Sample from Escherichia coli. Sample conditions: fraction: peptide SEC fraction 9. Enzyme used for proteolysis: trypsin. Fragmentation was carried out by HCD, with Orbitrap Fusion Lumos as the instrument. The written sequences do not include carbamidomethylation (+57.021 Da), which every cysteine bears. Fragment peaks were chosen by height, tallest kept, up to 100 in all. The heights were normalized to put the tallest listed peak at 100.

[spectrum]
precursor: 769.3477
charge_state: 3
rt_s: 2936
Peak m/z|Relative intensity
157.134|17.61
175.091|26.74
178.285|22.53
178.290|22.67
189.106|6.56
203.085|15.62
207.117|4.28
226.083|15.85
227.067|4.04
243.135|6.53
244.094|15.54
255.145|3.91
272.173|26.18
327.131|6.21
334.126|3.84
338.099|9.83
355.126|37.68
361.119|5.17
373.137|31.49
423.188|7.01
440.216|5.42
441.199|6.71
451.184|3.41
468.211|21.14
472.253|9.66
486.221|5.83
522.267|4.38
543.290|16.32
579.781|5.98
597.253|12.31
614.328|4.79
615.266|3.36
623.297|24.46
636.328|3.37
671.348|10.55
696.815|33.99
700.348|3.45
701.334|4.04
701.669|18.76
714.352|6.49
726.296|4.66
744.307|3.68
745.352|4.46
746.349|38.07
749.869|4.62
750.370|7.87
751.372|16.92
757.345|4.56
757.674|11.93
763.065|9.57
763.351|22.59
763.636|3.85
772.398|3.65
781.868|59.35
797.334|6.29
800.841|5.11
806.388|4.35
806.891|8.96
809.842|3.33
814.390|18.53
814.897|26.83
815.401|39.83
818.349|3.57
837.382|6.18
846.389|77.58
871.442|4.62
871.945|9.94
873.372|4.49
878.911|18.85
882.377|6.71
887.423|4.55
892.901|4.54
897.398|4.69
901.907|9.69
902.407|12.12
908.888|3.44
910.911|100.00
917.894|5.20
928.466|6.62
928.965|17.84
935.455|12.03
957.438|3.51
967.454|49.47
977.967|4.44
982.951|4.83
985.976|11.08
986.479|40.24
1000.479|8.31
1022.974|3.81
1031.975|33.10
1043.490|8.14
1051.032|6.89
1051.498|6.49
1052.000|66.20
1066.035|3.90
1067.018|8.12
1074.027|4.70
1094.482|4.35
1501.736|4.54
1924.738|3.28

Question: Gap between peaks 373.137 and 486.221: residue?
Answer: They sit 113.084 apart, and that matches leucine or isoleucine (L/I) (residue mass 113.084).

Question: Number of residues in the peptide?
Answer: It contains 21 residues.

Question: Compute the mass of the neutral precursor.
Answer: 2305.021 Da, calculated as (m/z − 1.00728) × 3.

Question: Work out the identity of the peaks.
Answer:
* 226.083 = b2-H2O
* 227.067 = b2-NH3
* 243.135 = internal EL
* 244.094 = b2
* 255.145 = y2-NH3
* 272.173 = y2
* 355.126 = b3-H2O
* 373.137 = b3
* 468.211 = b4-H2O
* 472.253 = y4
* 486.221 = b4
* 522.267 = y10++
* 543.290 = y5
* 579.781 = y11++
* 597.253 = b5-H2O
* 614.328 = y6
* 615.266 = b5
* 623.297 = y12++
* 671.348 = y7
* 696.815 = y13++
* 714.352 = y14-CH4SO++
* 726.296 = b6-H2O
* 744.307 = b6
* 746.349 = y14++
* 749.869 = y15-CH4SO++
* 750.370 = y15-CH4SO++ isotope
* 763.351 = precursor-H2O+++
* 772.398 = y8
* 781.868 = y15++
* 797.334 = b7-H2O
* 814.390 = y16-CH4SO++
* 814.897 = y16-CH4SO++ isotope
* 815.401 = y16-CH4SO++ 2nd isotope
* 818.349 = b14++
* 837.382 = y16-H2O++
* 846.389 = y16++
* 873.372 = b16-H2O++
* 878.911 = y17-CH4SO++
* 882.377 = b16++
* 887.423 = y9
* 901.907 = y17-H2O++
* 902.407 = y17-H2O++ isotope
* 908.888 = b17-H2O++
* 910.911 = y17++
* 917.894 = b17++
* 935.455 = y18-CH4SO++
* 967.454 = y18++
* 1022.974 = y19-H2O++
* 1031.975 = y19++

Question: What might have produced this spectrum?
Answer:
1. ENELEEAVM[Oxidation]SDRDTGAAAEPR (confidence 0.99)

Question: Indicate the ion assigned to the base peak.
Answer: The signal at m/z 910.911 is annotated y17++: the last 17 residues (EEAVMSDRDTGAAAEPR), charge 2+.